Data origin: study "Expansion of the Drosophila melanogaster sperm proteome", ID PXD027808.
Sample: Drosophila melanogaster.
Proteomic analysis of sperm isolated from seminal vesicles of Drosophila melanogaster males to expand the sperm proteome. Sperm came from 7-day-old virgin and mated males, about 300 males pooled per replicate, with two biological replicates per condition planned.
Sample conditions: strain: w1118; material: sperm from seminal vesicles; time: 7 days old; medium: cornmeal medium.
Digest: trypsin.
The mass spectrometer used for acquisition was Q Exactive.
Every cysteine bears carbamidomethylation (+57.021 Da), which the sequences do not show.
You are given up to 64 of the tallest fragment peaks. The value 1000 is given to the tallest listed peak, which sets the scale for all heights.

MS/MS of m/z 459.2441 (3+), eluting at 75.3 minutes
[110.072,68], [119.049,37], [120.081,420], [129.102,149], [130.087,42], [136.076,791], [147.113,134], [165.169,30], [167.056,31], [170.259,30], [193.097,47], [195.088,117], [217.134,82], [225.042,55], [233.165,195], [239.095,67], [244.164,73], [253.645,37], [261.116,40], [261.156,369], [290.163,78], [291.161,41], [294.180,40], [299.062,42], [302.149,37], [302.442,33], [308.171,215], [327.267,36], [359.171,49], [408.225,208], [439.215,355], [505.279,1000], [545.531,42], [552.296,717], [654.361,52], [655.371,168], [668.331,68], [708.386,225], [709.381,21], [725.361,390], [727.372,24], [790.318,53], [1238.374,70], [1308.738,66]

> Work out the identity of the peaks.
110.07 is imm(H); 120.08 is imm(F); 129.10 is y1-H2O; 130.09 is y1-NH3; 136.08 is imm(Y); 147.11 is y1; 195.09 is b2; 261.16 is y3; 290.16 is b3-H2O; 302.15 is internal PFG; 308.17 is b3; 359.17 is internal PFGG; 408.23 is y4; 439.22 is b4; 505.28 is y5; 552.30 is b5; 708.39 is b7; 725.36 is y7

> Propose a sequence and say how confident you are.
HGLMLVGYPFGGK
Est. probability: 99%

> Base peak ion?
The ion at m/z 505.279 is y5, corresponding to the last 5 residues (PFGGK), charge 1+.

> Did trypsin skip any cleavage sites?
Count: 0.

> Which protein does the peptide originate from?
Dynein axonemal heavy chain 7 (Dhc36C, A0A6H2EJG3), residues 1594 to 1606.

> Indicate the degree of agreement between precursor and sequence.
The calculated m/z comes out at 459.2446, for an error of -1.0 ppm.